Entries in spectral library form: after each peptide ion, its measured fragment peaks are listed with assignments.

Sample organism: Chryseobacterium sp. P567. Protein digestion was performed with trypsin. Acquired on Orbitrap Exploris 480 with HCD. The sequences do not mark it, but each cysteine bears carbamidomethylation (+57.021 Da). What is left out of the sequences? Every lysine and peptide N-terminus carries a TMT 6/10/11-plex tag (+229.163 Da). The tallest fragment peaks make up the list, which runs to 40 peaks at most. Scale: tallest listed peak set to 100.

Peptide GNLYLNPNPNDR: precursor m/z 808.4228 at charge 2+
136.08	7	Imm-Y
158.09	7	y1-NH3
175.12	100	y1
202.08	23	?
212.10	21	internal-NP
230.17	38	whole tag
287.19	18	b1
327.13	14	internal-PND
373.24	10	a2
387.16	8	y3-NH3
401.23	40	b2
441.21	9	?
467.19	8	?
484.21	38	y4-NH3
486.32	31	a3
501.24	27	y4
514.32	46	b3
598.26	11	y5-NH3
649.39	21	a4
677.38	81	b4
694.33	10	y6-H2O
695.31	14	y6-NH3
712.34	50	y6
762.47	12	a5
777.37	14	?
790.47	55	b5
799.41	9	prec-H2O++
799.91	45	prec-NH3++
826.38	30	y7
876.51	13	a6
904.51	95	b6
939.46	27	y8
1102.53	33	y9
1115.60	30	b8
1215.61	16	y10
1329.65	12	y11
1386.67	18	?
1441.71	22	?
1457.71	24	?
1458.71	74	?
Reliability: high, 99%

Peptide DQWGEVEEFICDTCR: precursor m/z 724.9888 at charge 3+
120.08	67	Imm-F
136.08	33	?
159.09	10	Imm-W
175.12	18	y1
187.07	15	internal-GE
202.08	43	?
229.12	15	internal-EV
230.17	29	whole tag
259.09	14	internal-EE
345.20	29	b1
376.28	34	?
436.20	37	y3
458.28	19	?
473.26	23	b2
489.36	15	?
551.22	21	y4
557.35	22	?
602.44	11	?
659.33	22	b3
711.25	81	y5
716.35	30	b4
720.41	10	?
731.49	12	?
817.40	21	a5
824.34	38	y6
845.40	100	b5
849.45	20	?
861.43	14	?
894.55	23	?
944.47	26	b6
962.54	18	?
971.41	28	y7
1073.51	20	b7
1075.63	11	?
1100.45	17	y8
1202.55	24	b8
1229.49	12	y9
1293.76	13	?
1294.77	14	?
1296.77	13	?
Reliability: high, 99%

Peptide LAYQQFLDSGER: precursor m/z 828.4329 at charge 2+
110.07	5	?
120.08	10	Imm-F
136.08	12	Imm-Y
156.08	6	?
158.09	6	y1-NH3
175.12	35	y1
202.08	12	?
230.17	61	whole tag
315.26	24	a1
343.25	37	b1
386.30	6	a2
414.29	33	b2
431.19	7	y4-NH3
448.21	100	y4
546.22	5	y5-NH3
549.36	6	a3
563.24	7	y5
577.35	22	b3
600.35	6	?
671.39	12	?
677.42	5	a4
705.41	22	b4
805.48	5	a5
819.43	7	prec-H2O++
819.92	10	prec-NH3++
823.39	9	y7
833.47	27	b5
834.46	8	?
951.45	9	y8
980.54	18	b6
1079.51	10	y9
1093.62	8	b7
1208.65	33	b8
1242.57	22	y10
1313.61	36	y11
1426.69	13	?
1481.73	8	?
1497.73	12	?
1498.73	32	?
1501.74	26	?
Reliability: high, 99%

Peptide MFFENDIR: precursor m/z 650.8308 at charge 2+
112.09	2	Imm-R-NH3
112.61	2	?
115.09	2	?
116.07	2	?
120.08	4	Imm-F
156.11	4	?
158.09	5	y1-NH3
175.12	28	y1
188.16	2	?
202.08	5	?
230.08	2	internal-ND
230.17	22	whole tag
253.17	1	?
271.18	7	y2-NH3
277.12	1	internal-FE
288.20	100	y2
333.22	8	a1
361.21	15	b1
480.28	3	a2
500.25	1	y4-NH3
506.19	1	internal-FEND
508.28	14	b2
517.27	4	y4
627.35	4	a3
642.32	1	prec-NH3++
646.31	1	y5
655.35	11	b3
756.39	3	a4
784.39	12	b4
793.38	3	y6
898.43	7	b5
940.45	8	y7
941.47	5	?
996.43	3	b6-NH3
1013.46	49	b6
1071.49	5	?
1125.51	2	?
1126.51	3	?
1142.53	9	?
1143.53	18	?
Reliability: high, 99%

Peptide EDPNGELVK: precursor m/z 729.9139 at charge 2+
110.07	17	?
145.06	6	?
173.13	10	?
183.11	6	?
201.12	6	?
202.08	38	?
216.10	8	?
230.17	38	whole tag
235.12	5	?
240.13	20	?
258.14	8	?
263.14	17	?
331.22	7	a1
359.21	16	b1
376.28	33	y1
382.19	7	?
400.20	8	?
402.25	8	?
474.24	100	b2
475.34	13	y2
523.23	5	?
588.43	13	y3
685.33	5	b4
702.40	5	?
720.91	8	prec-H2O++
721.40	13	prec-NH3++
774.49	7	y5
785.36	7	?
786.36	7	?
828.46	4	?
871.40	13	b6
888.54	5	y6
984.48	13	b7
985.59	71	y7
1083.55	10	b8
1100.61	9	y8
1130.53	4	?
1229.65	7	?
1300.69	14	?
1301.69	30	?
Reliability: high, 99%